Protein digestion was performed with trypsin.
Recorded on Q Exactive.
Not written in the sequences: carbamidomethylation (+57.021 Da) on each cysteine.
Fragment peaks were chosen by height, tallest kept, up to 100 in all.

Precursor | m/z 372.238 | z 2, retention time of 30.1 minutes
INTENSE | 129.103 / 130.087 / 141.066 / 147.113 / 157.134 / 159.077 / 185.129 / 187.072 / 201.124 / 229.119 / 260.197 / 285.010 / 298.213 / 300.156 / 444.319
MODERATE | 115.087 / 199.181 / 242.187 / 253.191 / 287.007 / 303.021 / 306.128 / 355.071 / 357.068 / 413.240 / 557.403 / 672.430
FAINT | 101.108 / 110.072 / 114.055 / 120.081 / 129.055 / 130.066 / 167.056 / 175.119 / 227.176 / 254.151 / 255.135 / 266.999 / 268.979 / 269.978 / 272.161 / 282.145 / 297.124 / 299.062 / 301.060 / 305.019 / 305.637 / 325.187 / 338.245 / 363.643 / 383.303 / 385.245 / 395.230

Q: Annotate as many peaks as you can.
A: 101.108 = imm(K) | 129.103 = y(1)-H2O | 130.087 = y(1)-NH3 | 147.113 = y(1) | 159.077 = a(2) | 187.072 = b(2) | 242.187 = y(2)-H2O | 260.197 = y(2) | 272.161 = a(3) | 282.145 = b(3)-H2O | 298.213 = int(IAL) | 300.156 = b(3) | 413.240 = int(DIAL) | 444.319 = y(4) | 557.403 = y(5) | 672.430 = y(6)

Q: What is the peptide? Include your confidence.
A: ADIALLK
Certainty: 0.95

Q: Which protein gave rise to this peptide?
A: Plasminogen (PLG, P80010), residues 192 to 198 (not unique: other genes encoding it, 1).

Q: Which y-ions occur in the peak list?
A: y1, y2, y4, y5 and y6.